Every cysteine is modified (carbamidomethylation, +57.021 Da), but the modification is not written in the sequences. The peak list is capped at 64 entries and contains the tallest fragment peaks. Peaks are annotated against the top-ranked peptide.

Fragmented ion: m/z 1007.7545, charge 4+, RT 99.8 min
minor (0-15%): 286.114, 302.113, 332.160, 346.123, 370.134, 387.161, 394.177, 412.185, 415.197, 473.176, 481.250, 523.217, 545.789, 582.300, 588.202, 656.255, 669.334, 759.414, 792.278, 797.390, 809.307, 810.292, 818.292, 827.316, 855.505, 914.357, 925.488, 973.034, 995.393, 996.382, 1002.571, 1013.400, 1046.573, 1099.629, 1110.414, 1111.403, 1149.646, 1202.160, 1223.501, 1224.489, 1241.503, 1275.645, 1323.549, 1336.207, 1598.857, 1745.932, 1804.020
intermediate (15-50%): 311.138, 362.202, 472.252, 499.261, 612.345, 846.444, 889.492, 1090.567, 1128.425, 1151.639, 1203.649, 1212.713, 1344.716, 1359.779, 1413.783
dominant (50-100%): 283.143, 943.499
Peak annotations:
943.50  y8
283.14  a2
1151.64  y19++
499.26  y4
1090.57  y9
311.14  b2
362.20  y3
472.25  y8++
1413.78  y12
1203.65  y10
1128.43  b9
1344.72  y23++
846.44  y7
612.35  y5
387.16  int(GNNT)
412.19  b3
1046.57  y17++
481.25  y4-H2O
759.41  y6
1224.49  b10-NH3
582.30  int(PSFIH)
1202.16  y20++
925.49  y8-H2O
1336.21  y23-NH3++
346.12  int(TED)
394.18  b3-H2O
810.29  b7-NH3
656.26  b5
302.11  int(WD)
973.03  y16++
1241.50  b10
1013.40  b8
1111.40  b9-NH3
827.32  b7
415.20  int(WDL)
669.33  int(PSFIHS)
286.11  int(GNN)
473.18  int(DGNW)
1223.50  b10-H2O
995.39  b8-H2O
523.22  b4-H2O
332.16  int(FPS)
1323.55  b11-NH3
809.31  b7-H2O
1110.41  b9-H2O
545.79  y9++
Likeliest peptide: FYTEDGNWDLVGNNTPIFFIRDPILFPSFIHSQK, 99%
Modifications: none
Chemical formula: C191H271N45O52
Cleavages seen: 21 of 33
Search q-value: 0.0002
Source protein: Catalase (CAT, P04040)
Protein's organism: Homo sapiens
Neutral mass: 4026.989 Da

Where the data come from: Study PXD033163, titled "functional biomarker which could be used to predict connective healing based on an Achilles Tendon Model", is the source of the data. The sample analysed here came from Homo sapiens. Conditions of this sample: material: Achilles tendon biopsy; clinical group: acute Achilles tendon rupture; method: C18 nanoLC, Q Exactive HF, data-dependent HCD. Enzymatic digestion was performed using trypsin. Fragmentation was done with HCD.